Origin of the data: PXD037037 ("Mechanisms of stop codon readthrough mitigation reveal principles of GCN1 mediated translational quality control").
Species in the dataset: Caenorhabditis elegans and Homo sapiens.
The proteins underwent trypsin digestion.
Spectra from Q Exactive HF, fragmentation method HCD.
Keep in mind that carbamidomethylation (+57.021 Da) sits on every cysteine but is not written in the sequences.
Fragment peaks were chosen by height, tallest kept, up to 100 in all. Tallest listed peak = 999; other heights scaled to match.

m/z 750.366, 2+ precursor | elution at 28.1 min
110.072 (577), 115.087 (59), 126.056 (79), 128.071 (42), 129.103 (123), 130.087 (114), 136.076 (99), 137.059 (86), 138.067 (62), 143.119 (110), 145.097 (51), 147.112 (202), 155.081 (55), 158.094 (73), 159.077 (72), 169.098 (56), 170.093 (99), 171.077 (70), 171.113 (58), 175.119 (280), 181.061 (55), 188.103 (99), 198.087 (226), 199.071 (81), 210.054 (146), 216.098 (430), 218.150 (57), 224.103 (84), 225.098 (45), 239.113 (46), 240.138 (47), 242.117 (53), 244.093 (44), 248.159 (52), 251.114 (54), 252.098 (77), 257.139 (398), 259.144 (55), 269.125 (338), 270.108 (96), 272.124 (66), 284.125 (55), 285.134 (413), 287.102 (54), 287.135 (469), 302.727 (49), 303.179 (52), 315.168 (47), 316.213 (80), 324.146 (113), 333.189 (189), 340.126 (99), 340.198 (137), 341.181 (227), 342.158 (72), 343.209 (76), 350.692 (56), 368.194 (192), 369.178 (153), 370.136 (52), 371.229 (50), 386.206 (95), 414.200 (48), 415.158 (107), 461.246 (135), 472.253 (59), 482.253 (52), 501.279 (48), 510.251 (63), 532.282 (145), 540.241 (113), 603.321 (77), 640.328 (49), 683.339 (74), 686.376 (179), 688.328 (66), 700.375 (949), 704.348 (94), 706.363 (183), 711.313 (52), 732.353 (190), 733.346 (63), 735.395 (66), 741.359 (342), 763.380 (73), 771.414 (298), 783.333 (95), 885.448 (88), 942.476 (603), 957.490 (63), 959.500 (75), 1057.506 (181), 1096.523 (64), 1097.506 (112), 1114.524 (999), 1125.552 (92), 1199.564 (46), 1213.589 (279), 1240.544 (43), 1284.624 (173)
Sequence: QSAVGDGNAPAAQSAR
Confidence: confident
Mods: none; Molecular formula: C59H98N22O24; Monoisotopic mass: 1498.7124 Da; Matched intensity: 57%; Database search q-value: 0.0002; Source protein: E3 ubiquitin-protein ligase hecd-1 (hecd-1, V6CLA2); Residues the ladder does not order: Q1-S2, S14-A15
What each peak is:
175.12 → y1 +R
333.19 → y3 +SA
461.25 → y4 +Q
532.28 → y5 +A
603.32 → y6 +A
700.38 → y7 +P
771.41 → y8 +A
885.45 → y9 +N
942.48 → y10 +G
1057.51 → y11 +D
1114.52 → y12 +G
1213.59 → y13 +V
1284.62 → y14 +A
216.10 → b2 +QS
287.14 → b3 +A
386.21 → b4 +V
158.09 → y1-NH3
683.34 → y7-NH3
1096.52 → y12-H2O
1097.51 → y12-NH3
198.09 → b2-H2O
199.07 → b2-NH3
269.13 → b3-H2O
270.11 → b3-NH3
368.19 → b4-H2O
369.18 → b4-NH3
540.24 → b6-H2O
711.31 → b8-H2O
783.33 → b9-NH3
188.10 → a2
259.14 → a3
741.36 → precursor-H2O²⁺
143.12 → int. AV-CO
159.08 → int. SA
169.10 → int. AP
171.11 → int. AV
272.12 → int. VGD
315.17 → int. SAVG